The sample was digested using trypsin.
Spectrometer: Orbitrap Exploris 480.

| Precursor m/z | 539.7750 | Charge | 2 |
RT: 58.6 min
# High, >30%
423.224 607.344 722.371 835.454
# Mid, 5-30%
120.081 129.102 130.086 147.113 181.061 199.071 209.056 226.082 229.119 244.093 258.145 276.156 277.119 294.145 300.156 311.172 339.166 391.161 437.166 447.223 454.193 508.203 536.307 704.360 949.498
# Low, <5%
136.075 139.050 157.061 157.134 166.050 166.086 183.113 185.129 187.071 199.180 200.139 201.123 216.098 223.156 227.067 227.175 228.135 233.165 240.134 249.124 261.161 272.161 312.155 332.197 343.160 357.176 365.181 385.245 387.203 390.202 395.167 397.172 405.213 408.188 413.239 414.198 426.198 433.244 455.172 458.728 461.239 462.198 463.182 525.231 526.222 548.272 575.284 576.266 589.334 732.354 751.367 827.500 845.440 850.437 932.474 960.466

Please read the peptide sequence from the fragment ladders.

Precursor m/z = 539.7750, charge = 2+, neutral mass = 1077.535 Da.

From a start of water plus a proton (19.018), the y ions read from the C-terminal end:
y1 147.113: +128.095 = K
y2 276.156: +129.043 = E
y3 423.224: +147.068 = F
y4 536.307: +113.083 = L/I
y5 607.344: +71.037 = A
y6 722.371: +115.027 = D
y7 835.454: +113.083 = L/I
y8 949.498: +114.044 = N
Remaining mass between the last y ion and MH+: 129.04 = E

b series, read from the N-terminus, starting from a proton (1.007):
b2 244.093: +243.086 = a gap, perhaps D + Q, or E + N, or G + W
b3 357.176: +113.083 = L/I

Match: ENIDAIFEK, calculated mass 1077.534 Da. Note that the steps do not separate L from I.

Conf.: firm
Matched peaks:
147.113 y1
276.156 y2
423.224 y3
536.307 y4
607.344 y5
722.371 y6
835.454 y7
949.498 y8
244.093 b2
357.176 b3
129.102 y1-18
130.086 y1-17
258.145 y2-18
405.213 y3-18
589.334 y5-18
704.360 y6-18
932.474 y8-17
226.082 b2-18
227.067 b2-17
339.166 b3-18
454.193 b4-18
455.172 b4-17
525.231 b5-18
216.098 a2
157.134 internal AI-28
185.129 internal AI
187.071 internal DA
200.139 internal NI-28
201.123 internal ID-28
228.135 internal NI
229.119 internal ID
233.165 internal IF-28
249.124 internal FE-28
261.161 internal IF
277.119 internal FE
300.156 internal IDA
332.197 internal AIF
343.160 internal NID
390.202 internal IFE
413.239 internal IDAI
414.198 internal NIDA
447.223 internal DAIF
461.239 internal AIFE
120.081 immonium F